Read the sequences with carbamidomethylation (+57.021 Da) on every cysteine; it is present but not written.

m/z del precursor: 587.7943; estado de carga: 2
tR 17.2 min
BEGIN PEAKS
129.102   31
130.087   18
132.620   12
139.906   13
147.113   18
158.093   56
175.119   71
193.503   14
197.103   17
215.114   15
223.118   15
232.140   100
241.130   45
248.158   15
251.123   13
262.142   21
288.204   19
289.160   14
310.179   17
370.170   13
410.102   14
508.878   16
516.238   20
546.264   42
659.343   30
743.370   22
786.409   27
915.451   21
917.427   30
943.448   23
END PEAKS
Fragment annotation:
  158.093 y1-NH3
  175.119 y1
  215.114 y2-NH3
  232.140 y2
  241.130 b2-NH3
  370.170 b3-NH3
  516.238 b4
  546.264 y5
  659.343 y6
  743.370 b6
  915.451 a8
  917.427 y8
  943.448 b8
Candidate: TREELNAEGR (confident, 99%)
Elemental formula: C46H79N17O19
Precursor error: +0.2 ppm
Intensity explained: 62%
Bond coverage: 6 of 9
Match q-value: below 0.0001
Protein match: Der GTPase-activating protein YihI (yihI, B4EZM0)
Protein positions: 16-25
Species: Proteus mirabilis
Observed mass: 1173.574 Da
Order taken from the database: T1-R2, A7-E8

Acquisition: The study's record names Candida albicans and Proteus mirabilis HI4320. Conditions of this sample: strain: HI4320; medium: KBM cell culture medium; treatment: none (unconditioned medium); time: 5 h. Digested with trypsin. The measurements were made on Q Exactive HF.